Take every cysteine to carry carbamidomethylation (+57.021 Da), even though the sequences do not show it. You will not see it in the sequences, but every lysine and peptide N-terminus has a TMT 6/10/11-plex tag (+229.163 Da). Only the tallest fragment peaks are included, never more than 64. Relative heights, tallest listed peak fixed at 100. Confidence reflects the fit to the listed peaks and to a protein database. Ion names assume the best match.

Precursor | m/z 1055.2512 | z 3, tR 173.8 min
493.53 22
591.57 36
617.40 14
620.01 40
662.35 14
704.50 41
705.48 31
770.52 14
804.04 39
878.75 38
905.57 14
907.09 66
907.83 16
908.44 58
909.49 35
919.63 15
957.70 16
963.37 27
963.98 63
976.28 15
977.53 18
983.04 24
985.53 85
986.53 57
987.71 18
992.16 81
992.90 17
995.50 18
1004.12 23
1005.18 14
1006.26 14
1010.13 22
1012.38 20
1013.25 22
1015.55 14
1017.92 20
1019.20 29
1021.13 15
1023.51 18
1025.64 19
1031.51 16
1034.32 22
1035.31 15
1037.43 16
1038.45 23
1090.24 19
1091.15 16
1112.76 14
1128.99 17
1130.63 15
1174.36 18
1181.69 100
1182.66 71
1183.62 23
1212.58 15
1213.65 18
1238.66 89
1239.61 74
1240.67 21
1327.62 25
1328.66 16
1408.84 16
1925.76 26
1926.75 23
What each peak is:
y4: 617.40
y5: 704.50
y8: 985.53
y8^2+: 493.53
y10: 1181.69
y10^2+: 591.57
y11: 1238.66
y11^2+: 620.01
y13: 1408.84
y14^2+: 770.52
y18^2+: 976.28
y21^2+: 1128.99
b4: 662.35
b6: 908.44
b7: 995.50
b9: 1212.58
b10: 1327.62
b14^2+: 878.75
b15^2+: 907.09
b16: 1925.76
b16^2+: 963.98
b17^2+: 992.16
b19^2+: 1090.24
b21^2+: 1174.36
b7-H2O: 977.53
b13-H2O^2+: 804.04
b17-H2O^2+: 983.04
b18-H2O^2+: 1031.51
b6 isotope: 909.49
y8 isotope: 986.53
y10 isotope: 1182.66
y11 isotope: 1239.61
b10 isotope: 1328.66
b16 isotope: 1926.75
Peptide call: IVGYFVSGCDPSIMGIGPVPAISGALK, probability 0.90
PTMs: only the fixed ones; Calculated mass: 3162.7227 Da; Error: +2.9 ppm; Bonds covered: 14 of 26; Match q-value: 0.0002; Source protein: 3-ketoacyl-CoA thiolase, mitochondrial (ACAA2, P42765); Location: 279-305; Measured neutral mass: 3162.732 Da; Stretches of unproven order: I1-Y4, F5-V6, G8-C9, P11-I13, P18-V19, P20-A21, G24-K27

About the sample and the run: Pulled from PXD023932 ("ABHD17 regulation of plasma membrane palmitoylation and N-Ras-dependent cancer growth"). Material from Homo sapiens was analysed. Conditions of this sample: strain: OCI-AML3; material: cells. Digestion protease: trypsin. Acquired with CID fragmentation. Fragment masses are of low resolution, good to about 0.5 m/z.